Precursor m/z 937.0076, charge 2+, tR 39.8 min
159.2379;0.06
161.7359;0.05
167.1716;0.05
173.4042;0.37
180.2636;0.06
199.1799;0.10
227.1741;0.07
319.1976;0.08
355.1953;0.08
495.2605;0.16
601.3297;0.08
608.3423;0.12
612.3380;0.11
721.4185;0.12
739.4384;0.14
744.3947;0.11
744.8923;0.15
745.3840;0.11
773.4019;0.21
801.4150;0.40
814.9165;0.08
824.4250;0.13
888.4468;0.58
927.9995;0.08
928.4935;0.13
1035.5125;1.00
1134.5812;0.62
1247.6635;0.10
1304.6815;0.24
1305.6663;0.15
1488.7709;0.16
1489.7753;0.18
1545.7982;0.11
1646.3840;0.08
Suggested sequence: LLTGPSGLVFSGPDAAATAK
Confidence in the match: 99%
Modifications: none
Theoretical neutral mass: 1871.9993 Da
Share of listed intensity explained: 76%
Backbone bonds with an ion: 11 of 19
Protein: Large ribosomal subunit protein uL10 (rplJ, A0A0D8FWM3)
Location: 76-95
Order taken from the database: P5-S6, P13-A17, T18-K20
Peak labels: 199.1799 -> a2 | 227.1741 -> b2 | 319.1976 -> y3 | 608.3423 -> b7-H2O | 721.4185 -> b8-H2O | 739.4384 -> b8 | 744.3947 -> y8 | 744.8923 -> y16(2+) | 773.4019 -> y17(2+) | 801.4150 -> y9 | 814.9165 -> y18-H2O(2+) | 888.4468 -> y10 | 927.9995 -> parent-H2O(2+) | 928.4935 -> parent-NH3(2+) | 1035.5125 -> y11 | 1134.5812 -> y12 | 1247.6635 -> y13 | 1304.6815 -> y14 | 1488.7709 -> y16 | 1489.7753 -> y16+i | 1545.7982 -> y17

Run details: The sample is from Ferrimicrobium acidiphilum DSM 19497. Protease used: trypsin. Tandem mass spectra were obtained on Orbitrap Fusion by means of HCD fragmentation.